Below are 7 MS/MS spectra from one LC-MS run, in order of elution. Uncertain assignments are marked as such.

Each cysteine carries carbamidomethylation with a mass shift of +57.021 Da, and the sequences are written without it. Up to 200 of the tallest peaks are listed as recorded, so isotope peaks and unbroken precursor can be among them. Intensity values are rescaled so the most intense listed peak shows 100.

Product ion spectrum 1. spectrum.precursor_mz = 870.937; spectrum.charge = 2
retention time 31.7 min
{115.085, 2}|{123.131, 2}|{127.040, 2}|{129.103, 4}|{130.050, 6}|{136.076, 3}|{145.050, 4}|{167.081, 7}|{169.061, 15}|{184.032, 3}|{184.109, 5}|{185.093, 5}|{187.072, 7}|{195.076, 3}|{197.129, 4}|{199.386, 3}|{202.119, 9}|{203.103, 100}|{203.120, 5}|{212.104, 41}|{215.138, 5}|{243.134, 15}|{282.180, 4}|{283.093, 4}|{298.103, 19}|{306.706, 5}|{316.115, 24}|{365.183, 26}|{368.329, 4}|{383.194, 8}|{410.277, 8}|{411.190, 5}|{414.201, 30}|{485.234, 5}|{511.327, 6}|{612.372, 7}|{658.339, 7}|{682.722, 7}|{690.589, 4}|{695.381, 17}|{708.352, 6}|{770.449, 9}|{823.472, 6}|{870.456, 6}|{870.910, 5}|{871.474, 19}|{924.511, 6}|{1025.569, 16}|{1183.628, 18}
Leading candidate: EGELEGTTTKPLAPNPS, 99%
Intensity explained: 66%
Assigned peaks:
169.061 b2-H2O
184.109 internal-PN-CO
185.093 y2-H2O
187.072 b2
203.103 y2
212.104 internal-PN
215.138 internal-EL-CO
243.134 internal-EL
282.180 internal-PLA
298.103 b3-H2O
316.115 b3
410.277 internal-KPLA
411.190 b4-H2O
414.201 y4
485.234 y5
695.381 y7
823.472 y8
924.511 y9
1025.569 y10
1183.628 y12

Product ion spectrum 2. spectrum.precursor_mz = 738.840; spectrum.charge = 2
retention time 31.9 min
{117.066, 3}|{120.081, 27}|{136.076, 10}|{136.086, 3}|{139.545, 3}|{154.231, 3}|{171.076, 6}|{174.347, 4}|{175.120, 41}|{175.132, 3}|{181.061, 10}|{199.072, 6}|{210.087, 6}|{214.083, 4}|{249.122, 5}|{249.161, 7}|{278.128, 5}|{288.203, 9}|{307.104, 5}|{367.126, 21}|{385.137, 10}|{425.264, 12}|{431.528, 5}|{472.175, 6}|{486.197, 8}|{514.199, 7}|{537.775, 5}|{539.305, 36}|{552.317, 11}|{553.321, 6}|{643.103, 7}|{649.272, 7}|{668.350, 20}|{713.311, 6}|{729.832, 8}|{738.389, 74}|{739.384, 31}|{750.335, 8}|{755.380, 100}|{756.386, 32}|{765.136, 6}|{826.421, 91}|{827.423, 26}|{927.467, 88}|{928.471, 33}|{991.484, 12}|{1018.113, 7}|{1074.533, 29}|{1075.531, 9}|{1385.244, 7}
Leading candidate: [Acetyl]-ESGSFTASENHLR, 99%
Intensity explained: 65%
Assigned peaks:
120.081 F immonium
175.120 y1
249.122 internal-FT
288.203 y2
385.137 b4-H2O
425.264 y3
537.775 y9++
539.305 y4
668.350 y5
729.832 precursor-H2O++
755.380 y6
756.386 y6 M+1
826.421 y7
827.423 y7 M+1
927.467 y8
928.471 y8 M+1
1074.533 y9
1075.531 y9 M+1

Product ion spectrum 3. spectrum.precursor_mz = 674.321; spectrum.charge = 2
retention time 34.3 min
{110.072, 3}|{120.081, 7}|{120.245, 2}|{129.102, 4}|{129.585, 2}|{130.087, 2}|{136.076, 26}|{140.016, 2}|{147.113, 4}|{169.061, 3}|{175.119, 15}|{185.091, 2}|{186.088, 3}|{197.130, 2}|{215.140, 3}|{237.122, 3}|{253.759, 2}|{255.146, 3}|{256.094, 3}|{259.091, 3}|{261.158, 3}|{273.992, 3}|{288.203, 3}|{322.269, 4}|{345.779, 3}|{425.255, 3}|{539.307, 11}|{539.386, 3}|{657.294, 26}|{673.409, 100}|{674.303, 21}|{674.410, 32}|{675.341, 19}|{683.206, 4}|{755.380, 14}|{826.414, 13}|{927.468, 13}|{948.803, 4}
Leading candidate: [Acetyl]-SGSFTASENHLR, 99%
Intensity explained: 24%
Assigned peaks:
110.072 H immonium
120.081 F immonium
169.061 b2-H2O
175.119 y1
256.094 b3-H2O
288.203 y2
425.255 y3
539.307 y4
755.380 y6
826.414 y7
927.468 y8

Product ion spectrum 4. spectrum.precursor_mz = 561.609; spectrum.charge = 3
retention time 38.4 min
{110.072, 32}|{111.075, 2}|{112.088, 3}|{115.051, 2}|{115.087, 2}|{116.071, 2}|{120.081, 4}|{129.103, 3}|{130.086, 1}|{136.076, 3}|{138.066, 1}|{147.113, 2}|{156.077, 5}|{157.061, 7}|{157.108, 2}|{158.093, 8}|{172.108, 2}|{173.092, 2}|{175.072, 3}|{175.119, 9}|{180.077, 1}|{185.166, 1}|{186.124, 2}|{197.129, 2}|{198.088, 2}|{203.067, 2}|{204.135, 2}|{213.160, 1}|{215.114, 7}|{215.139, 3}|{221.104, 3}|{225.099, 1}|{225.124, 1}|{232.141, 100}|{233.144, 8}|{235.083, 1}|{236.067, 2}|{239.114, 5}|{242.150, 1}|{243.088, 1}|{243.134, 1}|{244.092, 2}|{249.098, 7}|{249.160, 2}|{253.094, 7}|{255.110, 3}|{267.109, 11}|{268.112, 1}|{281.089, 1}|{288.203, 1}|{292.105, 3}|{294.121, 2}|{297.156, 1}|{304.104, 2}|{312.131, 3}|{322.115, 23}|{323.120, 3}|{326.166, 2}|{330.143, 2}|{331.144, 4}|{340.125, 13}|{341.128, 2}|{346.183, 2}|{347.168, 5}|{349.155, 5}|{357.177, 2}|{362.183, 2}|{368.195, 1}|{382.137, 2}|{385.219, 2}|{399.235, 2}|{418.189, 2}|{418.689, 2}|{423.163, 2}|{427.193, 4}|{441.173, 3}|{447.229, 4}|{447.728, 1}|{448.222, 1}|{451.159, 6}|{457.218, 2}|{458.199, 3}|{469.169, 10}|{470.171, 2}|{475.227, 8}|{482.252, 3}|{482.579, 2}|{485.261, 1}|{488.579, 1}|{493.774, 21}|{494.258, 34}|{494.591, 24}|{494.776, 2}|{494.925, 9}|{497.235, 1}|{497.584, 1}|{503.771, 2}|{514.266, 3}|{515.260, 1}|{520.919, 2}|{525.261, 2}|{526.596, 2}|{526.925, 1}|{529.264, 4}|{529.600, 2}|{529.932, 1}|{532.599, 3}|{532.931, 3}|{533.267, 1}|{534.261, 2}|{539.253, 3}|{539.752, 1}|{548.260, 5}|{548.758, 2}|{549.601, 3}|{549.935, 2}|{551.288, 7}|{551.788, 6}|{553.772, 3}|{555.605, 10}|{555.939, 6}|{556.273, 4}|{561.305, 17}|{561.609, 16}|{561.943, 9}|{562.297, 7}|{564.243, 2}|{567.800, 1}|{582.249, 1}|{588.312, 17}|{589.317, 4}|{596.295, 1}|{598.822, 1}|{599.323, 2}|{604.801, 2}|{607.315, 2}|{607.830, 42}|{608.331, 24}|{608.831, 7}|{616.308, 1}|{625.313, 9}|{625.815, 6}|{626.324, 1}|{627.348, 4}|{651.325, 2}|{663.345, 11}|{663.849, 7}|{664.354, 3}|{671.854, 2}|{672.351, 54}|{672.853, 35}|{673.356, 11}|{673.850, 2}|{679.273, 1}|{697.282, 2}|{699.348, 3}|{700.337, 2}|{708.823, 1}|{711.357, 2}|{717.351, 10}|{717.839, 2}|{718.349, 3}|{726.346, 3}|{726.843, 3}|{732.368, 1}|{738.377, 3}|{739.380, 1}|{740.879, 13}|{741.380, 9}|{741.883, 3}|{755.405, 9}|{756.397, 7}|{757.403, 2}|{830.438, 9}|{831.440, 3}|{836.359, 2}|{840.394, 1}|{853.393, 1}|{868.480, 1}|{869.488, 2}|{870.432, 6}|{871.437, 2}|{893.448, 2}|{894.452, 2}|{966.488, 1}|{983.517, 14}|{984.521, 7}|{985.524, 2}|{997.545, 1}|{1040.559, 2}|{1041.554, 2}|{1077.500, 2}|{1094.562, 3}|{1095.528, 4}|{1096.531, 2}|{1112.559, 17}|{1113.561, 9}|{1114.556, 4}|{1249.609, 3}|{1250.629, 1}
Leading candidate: SDHEIDRLELQN[Deamidated]GR, 99%
Intensity explained: 71%
Assigned peaks:
110.072 H immonium
111.075 H immonium M+1
112.088 R-NH3 immonium
157.108 y1-H2O
158.093 y1-NH3
175.072 a2
175.119 y1
203.067 b2
215.114 y2-NH3
215.139 internal-EI-CO
225.099 internal-DH-CO
225.124 internal-EI-H2O
232.141 y2
233.144 y2 M+1
239.114 internal-HE-CO
242.150 internal-LQ
243.134 internal-EI
244.092 internal-QN[Deamidated]
249.098 internal-HE-H2O
253.094 internal-DH
267.109 internal-HE
268.112 internal-HE M+1
312.131 a3
322.115 b3-H2O
323.120 b3-H2O M+1
330.143 y3-NH3
340.125 b3
341.128 b3 M+1
347.168 y3
357.177 internal-LQN[Deamidated]
382.137 internal-DHE
385.219 internal-IDR
399.235 internal-RLE
418.189 b7-H2O++
418.689 b7-H2O++ M+1
427.193 b7++
441.173 a4
451.159 b4-H2O
457.218 y4-H2O
458.199 y4-NH3
469.169 b4
470.171 b4 M+1
475.227 y4
485.261 y8-NH3++
493.774 y8++
494.258 y12+++
494.591 y12+++ M+1
494.925 y12+++ M+2
514.266 internal-EIDR
532.599 y13+++
532.931 y13+++ M+1
533.267 y13+++ M+2
539.253 b9-H2O++
539.752 b9-H2O++ M+1
548.260 b9++
548.758 b9++ M+1
551.288 y9++
551.788 y9++ M+1
555.605 precursor-H2O+++
555.939 precursor-H2O+++ M+1
556.273 precursor-H2O+++ M+2
561.609 precursor+++
561.943 precursor+++ M+1
564.243 b5-H2O
582.249 b5
588.312 y5
589.317 y5 M+1
598.822 y10-H2O++
599.323 y10-H2O++ M+1
604.801 b10++
607.830 y10++
608.331 y10++ M+1
608.831 y10++ M+2
663.345 y11-H2O++
663.849 y11-H2O++ M+1
664.354 y11-H2O++ M+2
672.351 y11++
672.853 y11++ M+1
673.356 y11++ M+2
679.273 b6-H2O
697.282 b6
699.348 y6-H2O
717.351 y6
718.349 y6 M+1
726.346 b12++
726.843 b12++ M+1
732.368 y12-NH3++
740.879 y12++
741.380 y12++ M+1
741.883 y12++ M+2
830.438 y7
831.440 y7 M+1
836.359 b7-NH3
1077.500 b9-H2O

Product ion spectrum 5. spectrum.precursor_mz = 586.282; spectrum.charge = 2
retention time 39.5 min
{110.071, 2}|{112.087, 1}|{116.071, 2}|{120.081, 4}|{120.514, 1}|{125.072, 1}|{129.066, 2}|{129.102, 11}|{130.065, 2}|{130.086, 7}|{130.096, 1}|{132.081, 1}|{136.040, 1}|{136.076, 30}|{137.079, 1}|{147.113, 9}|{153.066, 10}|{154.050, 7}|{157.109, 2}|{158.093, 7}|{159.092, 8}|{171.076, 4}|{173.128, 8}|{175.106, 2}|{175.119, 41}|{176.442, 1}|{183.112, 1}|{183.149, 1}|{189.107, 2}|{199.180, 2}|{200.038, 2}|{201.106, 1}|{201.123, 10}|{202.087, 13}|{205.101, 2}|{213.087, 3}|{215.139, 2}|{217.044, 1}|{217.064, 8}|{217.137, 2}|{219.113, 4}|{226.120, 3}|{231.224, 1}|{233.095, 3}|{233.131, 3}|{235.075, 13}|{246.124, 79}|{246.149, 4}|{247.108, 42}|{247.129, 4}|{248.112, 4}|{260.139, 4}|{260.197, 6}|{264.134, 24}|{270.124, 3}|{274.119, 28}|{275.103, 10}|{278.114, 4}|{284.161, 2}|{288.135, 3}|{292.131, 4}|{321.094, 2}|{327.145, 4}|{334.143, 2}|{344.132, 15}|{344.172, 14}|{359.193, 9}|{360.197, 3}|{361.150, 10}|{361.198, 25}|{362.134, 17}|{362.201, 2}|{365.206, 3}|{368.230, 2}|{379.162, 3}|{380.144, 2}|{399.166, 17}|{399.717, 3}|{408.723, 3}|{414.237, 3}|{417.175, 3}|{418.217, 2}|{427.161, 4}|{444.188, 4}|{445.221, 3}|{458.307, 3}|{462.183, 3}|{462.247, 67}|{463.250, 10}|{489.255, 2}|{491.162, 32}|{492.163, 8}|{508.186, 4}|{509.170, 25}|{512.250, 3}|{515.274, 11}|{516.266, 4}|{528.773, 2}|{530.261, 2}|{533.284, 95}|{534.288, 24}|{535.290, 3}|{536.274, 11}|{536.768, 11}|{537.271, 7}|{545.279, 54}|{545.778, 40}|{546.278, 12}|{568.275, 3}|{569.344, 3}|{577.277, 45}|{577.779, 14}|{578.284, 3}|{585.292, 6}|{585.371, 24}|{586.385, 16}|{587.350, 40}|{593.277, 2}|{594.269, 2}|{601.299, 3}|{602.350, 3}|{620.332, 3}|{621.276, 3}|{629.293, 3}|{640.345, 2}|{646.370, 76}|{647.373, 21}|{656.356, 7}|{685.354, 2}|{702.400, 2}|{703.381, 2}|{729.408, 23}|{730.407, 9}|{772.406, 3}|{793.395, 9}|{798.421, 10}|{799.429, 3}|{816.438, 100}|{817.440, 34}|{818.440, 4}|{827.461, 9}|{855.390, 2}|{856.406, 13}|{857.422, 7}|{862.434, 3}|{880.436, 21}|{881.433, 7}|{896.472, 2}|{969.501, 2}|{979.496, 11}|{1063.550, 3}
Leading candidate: QYSM[Oxidation]LATWR, 99%
Intensity explained: 54%
Assigned peaks:
112.087 R-NH3 immonium
136.076 Y immonium
137.079 Y immonium M+1
157.109 y1-H2O
158.093 y1-NH3
159.092 W immonium
175.119 y1
217.064 internal-SM[Oxidation]-H2O
235.075 internal-SM[Oxidation]
260.139 internal-TW-CO
264.134 a2
270.124 internal-TW-H2O
274.119 b2-H2O
275.103 b2-NH3
288.135 internal-TW
292.131 b2
344.172 y2-NH3
361.150 b3-H2O
361.198 y2
362.134 b3-NH3
362.201 y2 M+1
379.162 b3
445.221 y3-NH3
462.247 y3
463.250 y3 M+1
508.186 b4-H2O
509.170 b4-NH3
515.274 y4-H2O
533.284 y4
534.288 y4 M+1
535.290 y4 M+2
577.277 precursor-H2O++
577.779 precursor-H2O++ M+1
578.284 precursor-H2O++ M+2
621.276 b5-H2O
646.370 y5
647.373 y5 M+1
729.408 y6-CH4SO
730.407 y6-CH4SO M+1
816.438 y7-CH4SO
817.440 y7-CH4SO M+1
818.440 y7-CH4SO M+2
862.434 y7-H2O
880.436 y7
881.433 y7 M+1
979.496 y8-CH4SO

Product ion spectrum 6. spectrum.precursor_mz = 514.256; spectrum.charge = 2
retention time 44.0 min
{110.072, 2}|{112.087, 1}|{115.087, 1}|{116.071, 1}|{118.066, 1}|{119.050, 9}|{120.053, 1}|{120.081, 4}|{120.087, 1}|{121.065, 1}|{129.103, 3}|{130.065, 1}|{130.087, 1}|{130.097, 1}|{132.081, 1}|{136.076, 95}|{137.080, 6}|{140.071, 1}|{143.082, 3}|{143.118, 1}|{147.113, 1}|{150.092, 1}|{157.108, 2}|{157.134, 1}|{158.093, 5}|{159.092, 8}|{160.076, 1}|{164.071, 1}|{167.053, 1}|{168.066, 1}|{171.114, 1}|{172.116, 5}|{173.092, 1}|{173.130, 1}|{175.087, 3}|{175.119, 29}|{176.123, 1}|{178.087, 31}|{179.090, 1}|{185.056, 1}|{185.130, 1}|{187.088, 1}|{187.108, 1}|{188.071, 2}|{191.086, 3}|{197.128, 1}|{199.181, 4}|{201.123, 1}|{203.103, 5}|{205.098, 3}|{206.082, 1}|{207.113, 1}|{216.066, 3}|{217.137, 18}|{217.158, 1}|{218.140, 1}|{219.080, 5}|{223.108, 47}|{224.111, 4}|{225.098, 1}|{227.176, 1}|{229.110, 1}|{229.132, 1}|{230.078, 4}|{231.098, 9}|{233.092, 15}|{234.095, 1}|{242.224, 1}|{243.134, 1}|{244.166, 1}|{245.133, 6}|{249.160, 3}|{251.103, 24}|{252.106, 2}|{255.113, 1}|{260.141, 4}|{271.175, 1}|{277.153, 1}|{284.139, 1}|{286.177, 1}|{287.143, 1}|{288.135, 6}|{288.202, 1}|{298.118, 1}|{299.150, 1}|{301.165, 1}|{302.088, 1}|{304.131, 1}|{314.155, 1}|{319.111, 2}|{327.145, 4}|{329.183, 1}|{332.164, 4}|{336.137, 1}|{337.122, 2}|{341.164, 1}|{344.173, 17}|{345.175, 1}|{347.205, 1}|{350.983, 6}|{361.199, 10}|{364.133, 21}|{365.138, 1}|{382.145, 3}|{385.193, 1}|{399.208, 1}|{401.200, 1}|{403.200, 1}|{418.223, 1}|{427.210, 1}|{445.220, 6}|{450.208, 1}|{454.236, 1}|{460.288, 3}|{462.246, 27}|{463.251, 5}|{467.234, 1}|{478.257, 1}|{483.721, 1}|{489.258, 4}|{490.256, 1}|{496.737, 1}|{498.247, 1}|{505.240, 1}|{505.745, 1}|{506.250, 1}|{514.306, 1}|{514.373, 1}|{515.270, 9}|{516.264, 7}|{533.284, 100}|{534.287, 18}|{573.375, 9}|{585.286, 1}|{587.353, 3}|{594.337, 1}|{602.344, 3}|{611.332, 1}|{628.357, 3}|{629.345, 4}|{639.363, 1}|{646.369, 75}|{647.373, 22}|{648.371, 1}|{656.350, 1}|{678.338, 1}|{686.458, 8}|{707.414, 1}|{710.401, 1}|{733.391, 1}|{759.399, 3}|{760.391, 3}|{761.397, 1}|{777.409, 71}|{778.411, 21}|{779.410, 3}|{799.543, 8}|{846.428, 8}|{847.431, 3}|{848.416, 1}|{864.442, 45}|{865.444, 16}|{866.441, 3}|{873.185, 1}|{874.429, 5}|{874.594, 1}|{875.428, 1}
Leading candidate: YSMLATWR, 99%
Intensity explained: 78%
Assigned peaks:
112.087 R-NH3 immonium
136.076 Y immonium
137.080 Y immonium M+1
157.108 y1-H2O
157.134 internal-LA-CO
158.093 y1-NH3
159.092 W immonium
173.092 internal-AT
175.119 y1
176.123 y1 M+1
185.130 internal-LA
191.086 internal-SM-CO
217.137 internal-ML-CO
218.140 internal-ML-CO M+1
219.080 internal-SM
223.108 a2
224.111 a2 M+1
233.092 b2-H2O
234.095 b2-H2O M+1
245.133 internal-ML
251.103 b2
252.106 b2 M+1
260.141 internal-TW-CO
286.177 internal-LAT
288.135 internal-TW
314.155 internal-SML-H2O
332.164 internal-SML
344.173 y2-NH3
345.175 y2-NH3 M+1
361.199 y2
364.133 b3-H2O
365.138 b3-H2O M+1
382.145 b3
403.200 internal-SMLA
445.220 y3-NH3
462.246 y3
463.251 y3 M+1
505.745 precursor-NH3++
506.250 precursor-NH3++ M+1
515.270 y4-H2O
533.284 y4
534.287 y4 M+1
628.357 y5-H2O
629.345 y5-NH3
646.369 y5
647.373 y5 M+1
648.371 y5 M+2
759.399 y6-H2O
777.409 y6
778.411 y6 M+1
779.410 y6 M+2
846.428 y7-H2O
847.431 y7-H2O M+1
864.442 y7
865.444 y7 M+1
866.441 y7 M+2

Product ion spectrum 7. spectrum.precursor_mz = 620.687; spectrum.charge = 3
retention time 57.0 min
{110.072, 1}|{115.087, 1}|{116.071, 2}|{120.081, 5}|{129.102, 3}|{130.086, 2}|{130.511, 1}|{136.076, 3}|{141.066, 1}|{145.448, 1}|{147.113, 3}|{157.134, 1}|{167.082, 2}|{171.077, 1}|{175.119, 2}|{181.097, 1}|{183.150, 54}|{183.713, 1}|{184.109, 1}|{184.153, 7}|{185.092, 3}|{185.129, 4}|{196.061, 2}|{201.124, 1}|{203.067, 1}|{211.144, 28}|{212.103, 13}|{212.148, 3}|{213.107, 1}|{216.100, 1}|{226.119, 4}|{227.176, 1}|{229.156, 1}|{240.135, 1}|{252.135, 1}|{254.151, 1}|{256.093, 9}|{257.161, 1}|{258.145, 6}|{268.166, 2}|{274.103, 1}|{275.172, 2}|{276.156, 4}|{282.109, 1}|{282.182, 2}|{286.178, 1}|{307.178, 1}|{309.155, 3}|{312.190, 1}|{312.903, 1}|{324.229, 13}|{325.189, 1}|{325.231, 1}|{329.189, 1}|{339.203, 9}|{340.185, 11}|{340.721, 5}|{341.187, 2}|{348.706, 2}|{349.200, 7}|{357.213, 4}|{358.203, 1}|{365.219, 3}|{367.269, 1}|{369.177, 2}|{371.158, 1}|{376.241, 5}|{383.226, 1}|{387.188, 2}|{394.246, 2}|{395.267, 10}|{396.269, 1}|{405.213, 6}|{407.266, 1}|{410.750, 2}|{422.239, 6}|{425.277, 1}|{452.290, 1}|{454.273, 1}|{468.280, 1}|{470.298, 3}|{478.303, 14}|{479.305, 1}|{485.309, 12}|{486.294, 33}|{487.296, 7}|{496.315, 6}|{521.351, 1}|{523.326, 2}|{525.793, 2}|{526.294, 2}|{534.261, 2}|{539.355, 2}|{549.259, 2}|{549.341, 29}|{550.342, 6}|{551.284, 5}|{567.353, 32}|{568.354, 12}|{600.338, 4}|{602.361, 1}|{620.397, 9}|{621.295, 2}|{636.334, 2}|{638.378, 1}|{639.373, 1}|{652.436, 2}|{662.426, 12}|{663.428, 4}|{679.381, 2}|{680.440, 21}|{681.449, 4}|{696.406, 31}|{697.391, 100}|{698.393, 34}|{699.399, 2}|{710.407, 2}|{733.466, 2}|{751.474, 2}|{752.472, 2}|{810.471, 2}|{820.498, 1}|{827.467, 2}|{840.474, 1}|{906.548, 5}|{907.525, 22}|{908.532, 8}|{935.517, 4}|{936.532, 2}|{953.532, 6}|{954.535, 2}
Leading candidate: PILATALASDPIPN[Deamidated]PLQK, 70%; else PILATALASDPIPNPLQ[Deamidated]K, 30%
Too few site-determining ions to place the modification firmly.
Assigned peaks, assuming the first:
129.102 y1-H2O
130.086 y1-NH3
147.113 y1
157.134 internal-LA-CO
183.150 a2
184.153 a2 M+1
185.129 internal-LA
203.067 internal-SD
211.144 b2
212.148 b2 M+1
227.176 internal-IL
256.093 internal-ASD-H2O
257.161 y2-H2O
258.145 y2-NH3
268.166 internal-LAT-H2O
274.103 internal-ASD
275.172 y2
286.178 internal-LAT
324.229 b3
325.231 b3 M+1
339.203 internal-PLQ
349.200 y6++
357.213 internal-LATA
367.269 a4
371.158 internal-ASDP
387.188 internal-LASD
395.267 b4
396.269 b4 M+1
454.273 y8++
468.280 y4-NH3
478.303 b5-H2O
479.305 b5-H2O M+1
485.309 y4
496.315 b5
539.355 a6
549.341 b6-H2O
550.342 b6-H2O M+1
551.284 internal-PN[Deamidated]PLQ
567.353 b6
568.354 b6 M+1
600.338 y5
662.426 b7-H2O
663.428 b7-H2O M+1
680.440 b7
681.449 b7 M+1
697.391 y6
698.393 y6 M+1
699.399 y6 M+2
733.466 b8-H2O
751.474 b8
752.472 b8 M+1
810.471 y7
820.498 b9-H2O
907.525 y8
908.532 y8 M+1
935.517 b10-H2O
953.532 b10
954.535 b10 M+1

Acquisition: Sample source (organism): Homo sapiens. Spectra were acquired by HCD fragmentation.